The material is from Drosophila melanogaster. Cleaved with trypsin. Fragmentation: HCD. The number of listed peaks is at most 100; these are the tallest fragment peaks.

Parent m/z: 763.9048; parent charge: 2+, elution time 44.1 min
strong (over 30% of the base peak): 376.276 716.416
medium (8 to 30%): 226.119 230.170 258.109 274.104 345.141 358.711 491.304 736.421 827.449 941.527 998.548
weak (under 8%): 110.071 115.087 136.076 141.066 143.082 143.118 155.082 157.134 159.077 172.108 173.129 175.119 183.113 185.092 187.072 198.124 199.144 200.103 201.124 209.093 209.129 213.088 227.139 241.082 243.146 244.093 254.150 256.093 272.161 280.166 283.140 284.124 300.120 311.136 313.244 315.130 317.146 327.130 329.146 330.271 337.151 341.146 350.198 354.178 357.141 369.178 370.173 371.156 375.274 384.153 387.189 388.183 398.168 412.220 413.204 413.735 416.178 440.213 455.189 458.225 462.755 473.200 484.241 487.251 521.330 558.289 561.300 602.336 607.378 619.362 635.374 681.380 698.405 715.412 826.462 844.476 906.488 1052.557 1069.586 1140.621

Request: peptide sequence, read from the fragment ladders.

The precursor is at m/z 763.9048, its charge is 2+, and its neutral mass is 1525.795 Da.

We read the y series from the C-terminus, starting from water plus a proton (19.018):
y1 376.276: +357.258 = K(+229.16)
y2 491.304: +115.028 = D
y3 619.362: +128.058 = Q
y4 716.416: +97.054 = P
y5 844.476: +128.060 = Q
y6 941.527: +97.051 = P
y7 998.548: +57.021 = G
y8 1069.586: +71.038 = A
y9 1140.621: +71.035 = A
From the final y ion to the whole peptide (MH+): 386.18 = residues left unassigned

b ladder, starting at 1.007 for a proton, read from the N-terminus:
b2 201.124: +200.117 = possibly L/I + S, or T + V
b3 272.161: +71.037 = A
b4 387.189: +115.028 = D
b5 458.225: +71.036 = A

Putting the steps together: [200.117 Da]ADAAGPQPQDK(+229.16). This is not a full sequence.

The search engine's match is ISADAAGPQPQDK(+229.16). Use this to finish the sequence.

200.117: IS, 200.116 by calculation
The whole peptide comes to 1525.794 Da, against 1525.795 measured.

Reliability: 99%
Assigned peaks: {"115.09": "int(AA-CO)", "141.07": "int(SA-H2O)", "143.08": "int(AA)", "155.08": "int(GP)", "159.08": "int(SA)", "173.13": "a2", "183.11": "b2-H2O", "187.07": "int(AD)", "198.12": "int(PQ-CO)", "200.10": "int(AAG)", "201.12": "b2", "226.12": "int(PQ)", "230.17": "cleaved tag", "244.09": "int(QD)", "254.15": "b3-H2O", "256.09": "int(SAD-H2O)", "258.11": "int(ADA)", "272.16": "b3", "274.10": "int(SAD)", "283.14": "int(GPQ)", "315.13": "int(DAAG)", "329.15": "int(ADAA)", "341.15": "int(PQD)", "345.14": "int(SADA)", "354.18": "int(QPQ)", "369.18": "b4-H2O", "376.28": "y1", "387.19": "b4", "440.21": "b5-H2O", "458.23": "b5", "462.76": "y6-NH3++", "491.30": "y2", "602.34": "y3-NH3", "619.36": "y3", "698.41": "y4-H2O", "716.42": "y4", "826.46": "y5-H2O", "827.45": "y5-NH3", "844.48": "y5", "941.53": "y6", "998.55": "y7", "1052.56": "y8-NH3", "1069.59": "y8", "1140.62": "y9"}